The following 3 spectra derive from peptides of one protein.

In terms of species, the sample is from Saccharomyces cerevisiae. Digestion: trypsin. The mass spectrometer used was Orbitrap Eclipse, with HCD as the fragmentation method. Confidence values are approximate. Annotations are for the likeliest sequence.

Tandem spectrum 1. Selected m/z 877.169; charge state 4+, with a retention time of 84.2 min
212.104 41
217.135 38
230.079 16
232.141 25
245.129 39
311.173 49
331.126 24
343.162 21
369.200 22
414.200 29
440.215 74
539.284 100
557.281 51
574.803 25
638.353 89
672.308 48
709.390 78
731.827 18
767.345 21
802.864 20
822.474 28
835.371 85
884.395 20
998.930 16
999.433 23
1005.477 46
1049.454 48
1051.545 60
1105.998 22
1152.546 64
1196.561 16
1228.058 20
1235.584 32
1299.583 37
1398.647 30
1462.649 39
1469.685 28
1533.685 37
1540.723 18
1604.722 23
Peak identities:
539.284: b5
638.353: b6
835.371: y7
709.390: b7
440.215: b4
1152.546: y9
1051.545: b10
557.281: y5
311.173: b3
1049.454: y17(2+)
672.308: y6
1005.477: y8
212.104: b2
1462.649: y11
245.129: PF internal
217.135: PF-CO internal
1299.583: y10
1533.685: y12
1235.584: y10-CH4SO
1398.647: y11-CH4SO
414.200: ALND internal
822.474: b8
1469.685: y12-CH4SO
232.141: y2
331.126: TND internal
999.433: y16(2+) iso1
1604.722: y13
1105.998: y18(2+)
369.200: y3
767.345: y12(2+)
343.162: NVE internal
802.864: y13(2+)
1228.058: y20(2+)
884.395: y14(2+)
1540.723: y13-CH4SO
731.827: y11(2+)
998.930: y16(2+)
230.079: ND internal
Best hit: PNVEVVALNDPFITNDYAAYM[Oxidation]FK[Acetyl]YDSTHGR, very high

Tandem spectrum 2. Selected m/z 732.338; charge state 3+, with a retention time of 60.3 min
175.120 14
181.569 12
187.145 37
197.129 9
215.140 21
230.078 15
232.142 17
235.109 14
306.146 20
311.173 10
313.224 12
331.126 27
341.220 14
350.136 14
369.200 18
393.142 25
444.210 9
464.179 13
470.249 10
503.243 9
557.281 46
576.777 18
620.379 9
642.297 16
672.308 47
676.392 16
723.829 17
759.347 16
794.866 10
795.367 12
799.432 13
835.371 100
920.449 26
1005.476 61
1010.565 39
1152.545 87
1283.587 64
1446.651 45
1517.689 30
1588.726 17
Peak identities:
835.371: y7
1152.545: y9
1283.587: y10
1005.476: y8
672.308: y6
557.281: y5
1446.651: y11
187.145: a2
1517.689: y12
331.126: TND internal
393.142: NDY internal
215.140: b2
306.146: YAA internal
576.777: y9(2+)
369.200: y3
723.829: y11(2+)
232.142: y2
1588.726: y13
642.297: y10(2+)
759.347: y12(2+)
230.078: ND internal
175.120: y1
350.136: DYA internal
235.109: YA internal
464.179: NDYA internal
795.367: y13(2+) iso1
794.866: y13(2+)
311.173: b3-H2O
470.249: y4
503.243: y8(2+)
444.210: b4
197.129: b2-H2O
Best hit: ITNDYAAYMFK[Acetyl]YDSTHGR, very high

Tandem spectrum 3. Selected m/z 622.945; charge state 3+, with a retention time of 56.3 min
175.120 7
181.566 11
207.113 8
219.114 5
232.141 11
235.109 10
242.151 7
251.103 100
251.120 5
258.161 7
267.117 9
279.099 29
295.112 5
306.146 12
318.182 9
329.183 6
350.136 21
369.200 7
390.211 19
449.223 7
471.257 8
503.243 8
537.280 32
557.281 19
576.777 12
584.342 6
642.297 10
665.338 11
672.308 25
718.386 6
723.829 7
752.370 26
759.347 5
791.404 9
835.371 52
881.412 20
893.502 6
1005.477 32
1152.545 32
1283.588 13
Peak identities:
251.103: a2
835.371: y7
1152.545: y9
1005.477: y8
279.099: b2
672.308: y6
350.136: b3
557.281: y5
1283.588: y10
306.146: YAA internal
576.777: y9(2+)
232.141: y2
642.297: y10(2+)
235.109: YA internal
318.182: FK[Acetyl] internal
267.117: YM-CO internal
207.113: YA-CO internal
503.243: y8(2+)
175.120: y1
723.829: y11(2+)
369.200: y3
449.223: MFK[Acetyl] internal
295.112: YM internal
759.347: y12(2+)
Best hit: DYAAYMFK[Acetyl]YDSTHGR, very high

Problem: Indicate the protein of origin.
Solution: Glyceraldehyde-3-phosphate dehydrogenase 3 (TDH3, P00359).

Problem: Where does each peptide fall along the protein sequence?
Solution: PNVEVVALNDPFITNDYAAYMFKYDSTHGR (24-53), ITNDYAAYMFKYDSTHGR (36-53), DYAAYMFKYDSTHGR (39-53).

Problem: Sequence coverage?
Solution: 30 of 332 amino acid residues (9%).